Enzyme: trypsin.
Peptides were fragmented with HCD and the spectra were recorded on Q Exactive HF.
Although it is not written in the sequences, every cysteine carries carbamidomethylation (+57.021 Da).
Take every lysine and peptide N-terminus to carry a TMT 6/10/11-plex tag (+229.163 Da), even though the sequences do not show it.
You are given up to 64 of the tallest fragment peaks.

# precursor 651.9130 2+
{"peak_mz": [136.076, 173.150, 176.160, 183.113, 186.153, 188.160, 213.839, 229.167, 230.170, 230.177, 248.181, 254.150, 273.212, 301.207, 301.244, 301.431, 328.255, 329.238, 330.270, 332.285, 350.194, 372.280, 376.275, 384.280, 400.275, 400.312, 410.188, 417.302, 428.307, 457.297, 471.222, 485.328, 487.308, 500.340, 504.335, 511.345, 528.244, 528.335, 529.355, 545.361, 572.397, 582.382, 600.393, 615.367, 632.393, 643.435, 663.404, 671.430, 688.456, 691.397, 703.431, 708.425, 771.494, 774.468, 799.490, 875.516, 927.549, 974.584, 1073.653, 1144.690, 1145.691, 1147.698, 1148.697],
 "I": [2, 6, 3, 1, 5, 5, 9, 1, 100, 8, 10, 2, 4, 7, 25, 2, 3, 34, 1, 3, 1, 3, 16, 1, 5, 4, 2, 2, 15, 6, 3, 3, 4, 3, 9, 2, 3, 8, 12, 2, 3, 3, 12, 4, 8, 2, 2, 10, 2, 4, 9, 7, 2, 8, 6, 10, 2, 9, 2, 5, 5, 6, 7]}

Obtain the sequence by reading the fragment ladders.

The 2+ precursor ion, m/z 651.9130, has neutral mass 1301.811 Da.

y ladder, read from the C-terminal end, beginning with water plus a proton (19.018):
y1 376.275: +357.257 = K(+229.16)
y2 504.335: +128.060 = Q
y3 632.393: +128.058 = Q
y4 703.431: +71.038 = A
y5 774.468: +71.037 = A
y6 875.516: +101.048 = T
y7 974.584: +99.068 = V
Interval from the last y ion to the full peptide (MH+): 328.23 = V with the terminal +229.16

b series read N-terminus first; origin at a proton (1.007):
b1 329.238: +328.231 = V with the terminal +229.16
b2 428.307: +99.069 = V
b3 529.355: +101.048 = T
b4 600.393: +71.038 = A
b5 671.430: +71.037 = A
b6 799.490: +128.060 = Q
b7 927.549: +128.059 = Q
Subtracting water and the last b ion from MH+: 357.26 = K(+229.16)

Peptide match VVTAAQQK; calc. mass 1301.807 Da.

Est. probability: 99%
Fragment annotation: 230.170 = whole tag, 301.244 = a1, 329.238 = b1, 376.275 = y1, 400.312 = a2, 428.307 = b2, 487.308 = y2-NH3, 504.335 = y2, 511.345 = b3-H2O, 529.355 = b3, 572.397 = a4, 582.382 = b4-H2O, 600.393 = b4, 615.367 = y3-NH3, 632.393 = y3, 643.435 = a5, 671.430 = b5, 703.431 = y4, 771.494 = a6, 774.468 = y5, 799.490 = b6, 875.516 = y6, 927.549 = b7, 974.584 = y7